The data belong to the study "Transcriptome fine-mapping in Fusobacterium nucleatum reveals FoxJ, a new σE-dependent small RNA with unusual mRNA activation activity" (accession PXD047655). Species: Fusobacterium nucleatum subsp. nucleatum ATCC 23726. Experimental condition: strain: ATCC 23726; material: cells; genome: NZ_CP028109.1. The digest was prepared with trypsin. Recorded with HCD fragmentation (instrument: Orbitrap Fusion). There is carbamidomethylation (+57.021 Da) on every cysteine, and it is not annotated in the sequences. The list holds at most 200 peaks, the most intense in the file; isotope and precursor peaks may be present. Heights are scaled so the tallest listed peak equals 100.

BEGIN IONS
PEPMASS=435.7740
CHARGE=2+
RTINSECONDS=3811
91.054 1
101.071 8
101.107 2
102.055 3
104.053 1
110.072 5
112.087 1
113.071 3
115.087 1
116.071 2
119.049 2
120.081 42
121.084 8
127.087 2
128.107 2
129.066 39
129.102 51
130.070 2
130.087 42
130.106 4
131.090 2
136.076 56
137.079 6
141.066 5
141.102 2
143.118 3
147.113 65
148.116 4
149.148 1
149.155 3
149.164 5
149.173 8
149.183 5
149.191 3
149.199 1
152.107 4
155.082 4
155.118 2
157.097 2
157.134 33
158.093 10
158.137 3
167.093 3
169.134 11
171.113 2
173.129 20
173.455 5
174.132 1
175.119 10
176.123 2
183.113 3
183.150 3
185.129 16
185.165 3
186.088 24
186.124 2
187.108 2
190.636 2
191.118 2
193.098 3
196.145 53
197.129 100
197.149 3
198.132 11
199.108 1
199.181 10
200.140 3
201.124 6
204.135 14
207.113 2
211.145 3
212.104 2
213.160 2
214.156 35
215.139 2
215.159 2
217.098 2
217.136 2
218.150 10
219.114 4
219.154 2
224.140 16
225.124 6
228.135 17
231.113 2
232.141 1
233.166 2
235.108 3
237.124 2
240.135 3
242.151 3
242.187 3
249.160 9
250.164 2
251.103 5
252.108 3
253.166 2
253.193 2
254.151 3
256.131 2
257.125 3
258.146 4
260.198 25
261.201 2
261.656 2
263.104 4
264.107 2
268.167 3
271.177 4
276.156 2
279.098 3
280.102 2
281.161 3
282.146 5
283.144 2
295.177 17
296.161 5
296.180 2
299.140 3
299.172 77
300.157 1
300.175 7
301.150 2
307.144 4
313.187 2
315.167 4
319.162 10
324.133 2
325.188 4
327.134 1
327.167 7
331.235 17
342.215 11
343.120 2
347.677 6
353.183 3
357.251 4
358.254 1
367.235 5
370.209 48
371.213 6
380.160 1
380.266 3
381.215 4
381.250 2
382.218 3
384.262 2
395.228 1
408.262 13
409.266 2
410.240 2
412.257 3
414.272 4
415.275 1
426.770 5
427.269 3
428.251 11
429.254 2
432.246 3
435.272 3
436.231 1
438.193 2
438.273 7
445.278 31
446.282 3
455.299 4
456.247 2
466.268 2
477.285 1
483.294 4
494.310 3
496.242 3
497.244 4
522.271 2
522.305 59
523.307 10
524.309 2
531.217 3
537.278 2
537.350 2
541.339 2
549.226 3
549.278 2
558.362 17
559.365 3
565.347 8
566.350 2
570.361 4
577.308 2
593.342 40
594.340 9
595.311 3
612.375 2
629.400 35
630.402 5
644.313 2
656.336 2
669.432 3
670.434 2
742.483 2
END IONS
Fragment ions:
m/z 101.071: a1+
m/z 101.107: imm. K
m/z 129.102: y1-H2O+
m/z 130.087: y1-NH3+
m/z 130.106: y1-H2O+ 13C
m/z 131.090: y1-NH3+ 13C
m/z 147.113: y1+
m/z 148.116: y1+ 13C
m/z 214.156: a2+
m/z 215.159: a2+ 13C
m/z 224.140: b2-H2O+
m/z 225.124: b2-NH3+
m/z 242.151: b2+
m/z 242.187: y2-H2O+
m/z 260.198: y2+
m/z 261.201: y2+ 13C
m/z 295.177: b3-H2O+
m/z 296.161: b3-NH3+
m/z 296.180: b3-H2O+ 13C
m/z 299.172: int. ALN
m/z 300.175: int. ALN 13C
m/z 313.187: b3+
m/z 331.235: y3+
m/z 370.209: int. ALNA
m/z 371.213: int. ALNA 13C
m/z 408.262: b4-H2O+
m/z 409.266: b4-H2O+ 13C
m/z 412.257: int. IALN
m/z 426.770: precursor-H2O++
m/z 427.269: y4-H2O+
m/z 428.251: y4-NH3+
m/z 429.254: y4-NH3+ 13C
m/z 445.278: y4+
m/z 446.282: y4+ 13C
m/z 522.305: b5-H2O+
m/z 523.307: b5-H2O+ 13C
m/z 524.309: b5-H2O+ 13C2
m/z 541.339: y5-NH3+
m/z 558.362: y5+
m/z 559.365: y5+ 13C
m/z 593.342: b6-H2O+
m/z 594.340: b6-H2O+ 13C
m/z 612.375: y6-NH3+
m/z 629.400: y6+
m/z 630.402: y6+ 13C
m/z 742.483: y7+
Best match: QIALNAIK
Reliability: firm
Also possible: none
Bonds covered: 7 of 7; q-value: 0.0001; Taxon: Fusobacterium nucleatum; Neutral mass: 869.533 Da